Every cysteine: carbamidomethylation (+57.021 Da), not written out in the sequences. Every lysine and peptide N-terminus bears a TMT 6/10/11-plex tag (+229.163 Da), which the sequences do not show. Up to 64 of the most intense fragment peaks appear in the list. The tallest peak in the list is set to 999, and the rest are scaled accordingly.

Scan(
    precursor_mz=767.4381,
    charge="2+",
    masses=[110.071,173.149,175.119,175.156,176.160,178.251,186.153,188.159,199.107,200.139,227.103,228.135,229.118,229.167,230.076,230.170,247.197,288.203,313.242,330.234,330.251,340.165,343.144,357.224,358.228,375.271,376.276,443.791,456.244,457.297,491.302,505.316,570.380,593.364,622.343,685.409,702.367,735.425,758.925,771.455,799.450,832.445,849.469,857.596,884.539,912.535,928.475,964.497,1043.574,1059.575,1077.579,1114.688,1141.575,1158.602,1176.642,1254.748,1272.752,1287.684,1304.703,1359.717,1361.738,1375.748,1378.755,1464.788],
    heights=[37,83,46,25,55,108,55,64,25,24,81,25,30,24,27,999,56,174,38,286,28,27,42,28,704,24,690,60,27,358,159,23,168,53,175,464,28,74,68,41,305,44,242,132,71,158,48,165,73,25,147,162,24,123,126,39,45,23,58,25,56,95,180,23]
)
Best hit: QVLDNLMDK
How sure: 0.99
Molecular formula: C61[13C]8H118N14[15N]2O20S; Mass error: -1.4 ppm; Share of listed intensity explained: 74%; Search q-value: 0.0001; Measured neutral mass: 1532.862 Da; Residues the ladder does not order: none
Ion assignments: int. NL-CO at 200.139, int. NL at 228.135, int. LD at 229.118, int. DN at 230.076, whole tag at 230.170, a1 at 330.234, b1 at 358.228, y1 at 376.276, int. LDNL at 456.244, b2 at 457.297, y2 at 491.302, b3 at 570.380, y3 at 622.343, b4 at 685.409, y4 at 735.425, prec-NH3++ at 758.925, a5 at 771.455, b5 at 799.450, y5-NH3 at 832.445, y5 at 849.469, a6 at 884.539, b6 at 912.535, y6 at 964.497, b7 at 1043.574, y7-H2O at 1059.575, y7 at 1077.579, b8-NH3 at 1141.575, b8 at 1158.602, y8 at 1176.642

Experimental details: Sampled organism(s): Homo sapiens. Sample details: material: secretome (cell culture supernatant). Digestion of the proteins employed trypsin. Instrument = Q Exactive.